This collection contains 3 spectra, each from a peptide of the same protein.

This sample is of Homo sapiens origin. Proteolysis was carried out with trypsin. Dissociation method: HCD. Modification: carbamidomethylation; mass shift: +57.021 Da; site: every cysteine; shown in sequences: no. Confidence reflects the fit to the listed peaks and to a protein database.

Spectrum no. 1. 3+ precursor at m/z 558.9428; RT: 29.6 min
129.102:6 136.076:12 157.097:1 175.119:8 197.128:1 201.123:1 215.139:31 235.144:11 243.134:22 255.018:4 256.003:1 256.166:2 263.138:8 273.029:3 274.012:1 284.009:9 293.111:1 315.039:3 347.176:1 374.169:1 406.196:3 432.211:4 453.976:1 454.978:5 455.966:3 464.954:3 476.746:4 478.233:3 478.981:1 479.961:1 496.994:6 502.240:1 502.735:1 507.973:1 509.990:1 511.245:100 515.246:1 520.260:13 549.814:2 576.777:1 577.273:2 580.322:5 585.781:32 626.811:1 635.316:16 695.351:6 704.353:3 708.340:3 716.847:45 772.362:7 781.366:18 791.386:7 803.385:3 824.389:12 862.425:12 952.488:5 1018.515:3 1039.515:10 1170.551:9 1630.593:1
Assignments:
ion	m/z
y1 +R	175.119
y4 +NYK	580.322
y5 +D	695.351
y6 +E	824.389
y7 +K	952.488
y7 2+	476.746
y8 +S	1039.515
y8 2+	520.260
y9 +M	1170.551
y9 2+	585.781
y10 2+ +V	635.316
y11 2+ +Y	716.847
y11 3+	478.233
y12 2+ +E	781.366
b2 +LE	243.134
b3 +Y	406.196
y9-H2O 2+	576.777
y9-NH3 2+	577.273
y11-NH3 2+	708.340
y12-H2O 2+	772.362
a2	215.139
int YV-CO	235.144
int YV	263.138
int EY	293.111
int MSK	347.176
imm(Y)	136.076
Assignment: LEYVMSKEDNYKR (0.99)

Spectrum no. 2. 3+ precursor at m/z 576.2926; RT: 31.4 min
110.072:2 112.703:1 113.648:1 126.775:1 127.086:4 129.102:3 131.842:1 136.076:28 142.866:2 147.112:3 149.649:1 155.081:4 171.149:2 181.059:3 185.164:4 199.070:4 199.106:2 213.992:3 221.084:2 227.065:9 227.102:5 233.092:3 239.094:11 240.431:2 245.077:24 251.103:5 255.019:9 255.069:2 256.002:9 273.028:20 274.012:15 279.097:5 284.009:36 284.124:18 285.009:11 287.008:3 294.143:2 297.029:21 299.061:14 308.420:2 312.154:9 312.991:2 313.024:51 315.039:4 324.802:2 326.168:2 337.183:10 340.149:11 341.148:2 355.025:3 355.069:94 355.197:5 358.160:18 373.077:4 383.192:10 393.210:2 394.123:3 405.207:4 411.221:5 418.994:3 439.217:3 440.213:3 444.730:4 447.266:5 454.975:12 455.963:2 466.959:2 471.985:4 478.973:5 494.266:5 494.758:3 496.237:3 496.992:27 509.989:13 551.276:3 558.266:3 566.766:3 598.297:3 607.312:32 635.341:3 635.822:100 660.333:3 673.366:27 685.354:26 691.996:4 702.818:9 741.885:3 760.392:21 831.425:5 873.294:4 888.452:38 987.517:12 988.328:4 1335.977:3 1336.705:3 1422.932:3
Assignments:
ion	m/z
y1 +K	147.112
y4 +SGR	447.266
y6 +PQ(deam)	673.366
y6 2+	337.183
y7 +S	760.392
y8 +A	831.425
y9 +G	888.452
y9 2+	444.730
y10 +V	987.517
y10 2+	494.266
y12 2+ +PE	607.312
y13 2+ +G	635.822
y14 2+ +V	685.354
b2 +ED	245.077
b3 +L	358.160
y1-H2O	129.102
b2-H2O	227.065
b3-H2O	340.149
b4-H2O	439.217
b5-H2O	496.237
int GPE	284.124
int PEV	326.168
int VGPE	383.192
Assignment: EDLVGPEVGASPQ(deam)SGRK (0.99)

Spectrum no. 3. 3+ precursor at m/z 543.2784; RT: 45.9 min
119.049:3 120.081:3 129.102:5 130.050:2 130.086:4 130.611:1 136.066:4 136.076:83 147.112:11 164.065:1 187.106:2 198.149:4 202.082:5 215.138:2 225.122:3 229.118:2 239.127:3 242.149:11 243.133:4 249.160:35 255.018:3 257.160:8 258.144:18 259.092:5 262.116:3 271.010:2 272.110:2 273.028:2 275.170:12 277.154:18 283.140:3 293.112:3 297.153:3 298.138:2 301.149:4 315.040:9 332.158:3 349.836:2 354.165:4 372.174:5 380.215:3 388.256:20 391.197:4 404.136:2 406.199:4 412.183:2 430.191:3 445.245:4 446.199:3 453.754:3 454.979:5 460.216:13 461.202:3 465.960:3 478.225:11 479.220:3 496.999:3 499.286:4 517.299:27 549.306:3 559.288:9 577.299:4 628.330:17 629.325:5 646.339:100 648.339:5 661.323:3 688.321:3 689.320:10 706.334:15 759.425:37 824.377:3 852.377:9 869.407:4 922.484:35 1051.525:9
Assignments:
ion	m/z
y1 +K	147.112
y2 +Q	275.170
y3 +L	388.256
y4 +E	517.299
y5 +E	646.339
y6 +I	759.425
y6 2+	380.215
y7 +Y	922.484
y8 +Q(deam)	1051.525
b2 +YL	277.154
b3 +N	391.197
b4 +S	478.225
b5 +V	577.299
b6 +Q(deam)	706.334
b7 +Y	869.407
y1-H2O	129.102
y1-NH3	130.086
y2-H2O	257.160
y2-NH3	258.144
y4-H2O	499.286
y5-H2O	628.330
y5-NH3	629.325
b4-H2O	460.216
b4-NH3	461.202
b5-H2O	559.288
b6-H2O	688.321
b6-NH3	689.320
b7-NH3	852.377
a2	249.160
a5	549.306
int SV	187.106
int NS	202.082
int IE-CO	215.138
int IE-H2O	225.122
int VQ(deam)	229.118
int LQ	242.149
int IE	243.133
int EE	259.092
int NSV-H2O	283.140
int Q(deam)Y	293.112
int NSV	301.149
int IEE-H2O	354.165
int IEE	372.174
int Q(deam)YI	406.199
int NSVQ(deam)	430.191
imm(Y)	136.076
Assignment: YLNSVQ(deam)YIEELQK (0.99)

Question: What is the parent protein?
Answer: Ras-specific guanine nucleotide-releasing factor RalGPS2 (RALGPS2, Q86X27).

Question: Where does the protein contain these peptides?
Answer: LEYVMSKEDNYKR (173-185), YLNSVQYIEELQK (259-271), EDLVGPEVGASPQSGRK (298-314).

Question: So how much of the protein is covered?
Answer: Covered residues: 43/583 (7%).